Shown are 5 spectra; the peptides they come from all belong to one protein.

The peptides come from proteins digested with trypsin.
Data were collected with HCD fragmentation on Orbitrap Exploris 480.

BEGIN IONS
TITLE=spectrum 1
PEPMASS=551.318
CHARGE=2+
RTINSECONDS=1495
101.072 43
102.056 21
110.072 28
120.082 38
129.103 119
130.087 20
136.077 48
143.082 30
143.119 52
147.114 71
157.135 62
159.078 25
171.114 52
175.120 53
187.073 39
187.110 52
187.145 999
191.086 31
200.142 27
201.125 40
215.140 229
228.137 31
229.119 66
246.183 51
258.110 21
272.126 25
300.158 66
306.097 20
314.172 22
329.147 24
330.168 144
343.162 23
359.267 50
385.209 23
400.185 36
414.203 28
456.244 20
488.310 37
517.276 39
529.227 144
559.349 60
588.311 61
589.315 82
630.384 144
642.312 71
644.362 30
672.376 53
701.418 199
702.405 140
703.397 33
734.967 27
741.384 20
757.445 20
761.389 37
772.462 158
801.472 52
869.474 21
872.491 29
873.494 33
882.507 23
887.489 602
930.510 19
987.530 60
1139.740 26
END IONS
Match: TLDAAAAEIVK, probability 99%
Matched peaks: 102.056 E immonium | 129.103 y1-18 | 130.087 y1-17 | 143.082 int(AA) | 147.114 y1 | 159.078 int(DA-28) | 187.073 int(DA) | 187.145 a2 | 201.125 int(LD-28) | 215.140 b2 | 229.119 int(LD) | 246.183 y2 | 258.110 int(DAA) | 272.126 int(AAE) | 300.158 int(LDA) | 314.172 int(AEI) | 329.147 int(DAAA) | 330.168 b3 | 343.162 int(AAAE) | 359.267 y3 | 385.209 int(AAEI) | 488.310 y4 | 559.349 y5 | 630.384 y6 | 701.418 y7 | 772.462 y8 | 869.474 y9-18 | 887.489 y9

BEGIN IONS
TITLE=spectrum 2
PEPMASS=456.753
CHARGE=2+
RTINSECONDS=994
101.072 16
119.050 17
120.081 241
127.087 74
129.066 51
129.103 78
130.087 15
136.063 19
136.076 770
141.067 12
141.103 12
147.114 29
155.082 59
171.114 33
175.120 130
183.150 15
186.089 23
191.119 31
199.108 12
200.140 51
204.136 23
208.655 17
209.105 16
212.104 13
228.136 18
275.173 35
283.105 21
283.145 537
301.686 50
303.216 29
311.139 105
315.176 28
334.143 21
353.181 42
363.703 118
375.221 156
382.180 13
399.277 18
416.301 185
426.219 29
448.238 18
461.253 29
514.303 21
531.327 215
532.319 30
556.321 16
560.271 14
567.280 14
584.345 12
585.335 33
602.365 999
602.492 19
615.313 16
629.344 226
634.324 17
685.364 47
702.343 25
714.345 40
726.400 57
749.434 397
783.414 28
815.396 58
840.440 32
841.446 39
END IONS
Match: YFADLKR, probability 99%
Matched peaks: 120.081 F immonium | 136.076 Y immonium | 175.120 y1 | 283.145 a2 | 301.686 y5^2 | 303.216 y2 | 311.139 b2 | 334.143 int(FAD) | 375.221 y6^2 | 382.180 b3 | 399.277 y3-17 | 416.301 y3 | 448.238 precursor-17^2 | 514.303 y4-17 | 531.327 y4 | 585.335 y5-17 | 602.365 y5 | 749.434 y6

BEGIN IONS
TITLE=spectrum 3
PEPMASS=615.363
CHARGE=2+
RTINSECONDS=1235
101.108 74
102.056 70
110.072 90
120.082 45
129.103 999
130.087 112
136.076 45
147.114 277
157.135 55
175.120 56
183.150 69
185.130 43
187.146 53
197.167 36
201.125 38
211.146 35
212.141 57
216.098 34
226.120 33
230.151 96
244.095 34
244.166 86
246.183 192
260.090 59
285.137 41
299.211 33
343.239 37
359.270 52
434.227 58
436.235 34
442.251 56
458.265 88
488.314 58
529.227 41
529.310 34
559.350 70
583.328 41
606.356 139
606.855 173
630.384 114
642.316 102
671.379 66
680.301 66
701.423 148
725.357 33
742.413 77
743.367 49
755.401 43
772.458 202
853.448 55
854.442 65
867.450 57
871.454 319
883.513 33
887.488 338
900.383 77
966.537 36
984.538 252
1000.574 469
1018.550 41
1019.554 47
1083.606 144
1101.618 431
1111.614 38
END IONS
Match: KTLDAAAAEIVK, probability 99%
Matched peaks: 101.108 a1 | 102.056 E immonium | 129.103 y1-18 | 130.087 y1-17 | 147.114 y1 | 212.141 b2-18 | 230.151 b2 | 246.183 y2 | 343.239 b3 | 359.270 y3 | 436.235 b9^2 | 458.265 b4 | 488.314 y4 | 529.310 b5 | 559.350 y5 | 606.356 precursor-18^2 | 606.855 precursor-17^2 | 630.384 y6 | 671.379 b7 | 701.423 y7 | 742.413 b8 | 772.458 y8 | 853.448 b9-18 | 854.442 b9-17 | 871.454 b9 | 887.488 y9 | 966.537 b10-18 | 984.538 b10 | 1000.574 y10 | 1083.606 b11 | 1101.618 y11

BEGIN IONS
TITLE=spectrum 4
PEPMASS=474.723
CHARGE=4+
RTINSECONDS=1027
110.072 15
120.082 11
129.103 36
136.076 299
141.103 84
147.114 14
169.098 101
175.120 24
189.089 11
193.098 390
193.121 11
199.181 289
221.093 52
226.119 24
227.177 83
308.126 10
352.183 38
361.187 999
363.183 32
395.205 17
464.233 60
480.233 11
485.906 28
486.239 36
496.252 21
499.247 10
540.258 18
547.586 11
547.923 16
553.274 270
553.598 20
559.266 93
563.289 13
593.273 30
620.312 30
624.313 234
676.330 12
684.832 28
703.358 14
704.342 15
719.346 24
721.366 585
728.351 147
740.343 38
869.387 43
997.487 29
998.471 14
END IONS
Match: GYGYSENKKEFETGMR, probability 99%
Matched peaks: 120.082 F immonium | 136.076 Y immonium | 175.120 y1 | 193.098 a2 | 221.093 b2 | 308.126 int(GYS) | 363.183 y3 | 464.233 y4 | 485.906 y12^3 | 486.239 y12^3 isotope | 499.247 y8^2 | 540.258 y13^3 | 559.266 y14^3 | 563.289 y9^2 | 593.273 y5 | 620.312 y10^2 | 676.330 y11-17^2 | 684.832 y11^2 | 719.346 y12-18^2 | 728.351 y12^2 | 740.343 y6 | 869.387 y7 | 997.487 y8
Likely co-fragmented peptide: LIPAGTGYR, charge 2, m/z 474.27; its peaks: 227.177 b2 | 395.205 y3 | 496.252 y4 | 553.274 y5 | 624.313 y6 | 721.366 y7

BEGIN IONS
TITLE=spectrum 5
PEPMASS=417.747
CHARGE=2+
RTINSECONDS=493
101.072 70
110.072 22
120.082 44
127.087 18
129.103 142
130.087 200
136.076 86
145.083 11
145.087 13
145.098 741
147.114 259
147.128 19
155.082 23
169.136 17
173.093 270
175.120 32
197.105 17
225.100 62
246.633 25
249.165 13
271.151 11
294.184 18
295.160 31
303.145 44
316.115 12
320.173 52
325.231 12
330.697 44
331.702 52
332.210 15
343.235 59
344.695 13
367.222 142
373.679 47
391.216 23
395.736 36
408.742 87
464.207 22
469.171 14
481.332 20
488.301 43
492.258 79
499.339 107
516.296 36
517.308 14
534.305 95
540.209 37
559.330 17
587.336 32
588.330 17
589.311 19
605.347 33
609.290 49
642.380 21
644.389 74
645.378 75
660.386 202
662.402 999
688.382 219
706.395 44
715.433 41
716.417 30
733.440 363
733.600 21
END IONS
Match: TAYRPVK, probability 99%
Matched peaks: 129.103 y1-18 | 130.087 y1-17 | 136.076 Y immonium | 145.098 a2 | 147.114 y1 | 155.082 b2-18 | 173.093 b2 | 246.633 b4^2 | 295.160 b5^2 | 320.173 int(YR) | 331.702 y5^2 | 343.235 y3 | 344.695 b6^2 | 367.222 y6^2 | 408.742 precursor-18^2 | 492.258 b4 | 499.339 y4 | 516.296 int(YRPV) | 589.311 b5 | 645.378 y5-17 | 660.386 a6 | 662.402 y5 | 688.382 b6 | 716.417 y6-17 | 733.440 y6

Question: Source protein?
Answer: Chemotaxis protein (C3Y92_12585, A0A4P6HLF4, Solidesulfovibrio carbinolicus).

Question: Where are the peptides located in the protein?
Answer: GYGYSENKKEFETGMR (69-84), YFADLKR (85-91), KTLDAAAAEIVK (142-153), TLDAAAAEIVK (143-153), TAYRPVK (631-637).

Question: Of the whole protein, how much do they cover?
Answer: Coverage: 42 of 677 residues, 6%.